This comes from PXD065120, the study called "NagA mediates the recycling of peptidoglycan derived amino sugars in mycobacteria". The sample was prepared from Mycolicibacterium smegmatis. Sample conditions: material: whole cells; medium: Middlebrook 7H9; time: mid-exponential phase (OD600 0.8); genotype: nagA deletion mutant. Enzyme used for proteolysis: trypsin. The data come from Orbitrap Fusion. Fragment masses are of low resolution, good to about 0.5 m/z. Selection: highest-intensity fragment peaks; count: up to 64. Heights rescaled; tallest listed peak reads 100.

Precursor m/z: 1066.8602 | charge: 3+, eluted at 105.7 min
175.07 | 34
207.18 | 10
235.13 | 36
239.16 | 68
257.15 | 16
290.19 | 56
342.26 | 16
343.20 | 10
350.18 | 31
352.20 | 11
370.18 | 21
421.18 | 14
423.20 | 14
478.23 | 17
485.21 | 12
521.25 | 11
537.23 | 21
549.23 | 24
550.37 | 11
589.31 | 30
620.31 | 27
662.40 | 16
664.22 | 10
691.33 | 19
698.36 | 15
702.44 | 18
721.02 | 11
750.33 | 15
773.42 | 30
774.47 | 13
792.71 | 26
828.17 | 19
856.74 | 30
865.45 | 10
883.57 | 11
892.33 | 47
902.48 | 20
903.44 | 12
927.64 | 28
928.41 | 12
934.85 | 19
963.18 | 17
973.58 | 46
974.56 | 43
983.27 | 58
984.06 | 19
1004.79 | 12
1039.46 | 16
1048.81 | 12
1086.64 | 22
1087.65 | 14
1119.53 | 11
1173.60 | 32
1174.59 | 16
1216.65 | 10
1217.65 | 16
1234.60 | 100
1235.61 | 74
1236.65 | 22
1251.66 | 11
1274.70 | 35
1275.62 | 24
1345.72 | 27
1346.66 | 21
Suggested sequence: [Acetyl]-TILDNVNHGLDPHDAGAAATSIAEAIALDDR
Confidence in the match: almost certain
Could also be: none
Modified residues: acetylation on the N-terminus | Chemical formula: C135H216N40O50 | Mass error: -0.0 ppm | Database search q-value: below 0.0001
Peaks accounted for:
175.07	y1
239.16	b2-18
257.15	b2
290.19	y2
342.26	a3
352.20	b3-18
370.18	b3
485.21	b4
589.31	y5
698.36	b6
702.44	y6
773.42	y7
774.47	y7 M+1
828.17	b15^2+
856.74	b16^2+
892.33	b17^2+
902.48	y8
903.44	y8 M+1
927.64	b18^2+
934.85	y19^2+
963.18	b19^2+
973.58	y9
983.27	y20^2+
1086.64	y10
1087.65	y10 M+1
1119.53	b10
1173.60	y11
1174.59	y11 M+1
1216.65	b11-18
1217.65	b11-17
1234.60	b11
1235.61	b11 M+1
1274.70	y12
1275.62	y12 M+1
1345.72	y13
1346.66	y13 M+1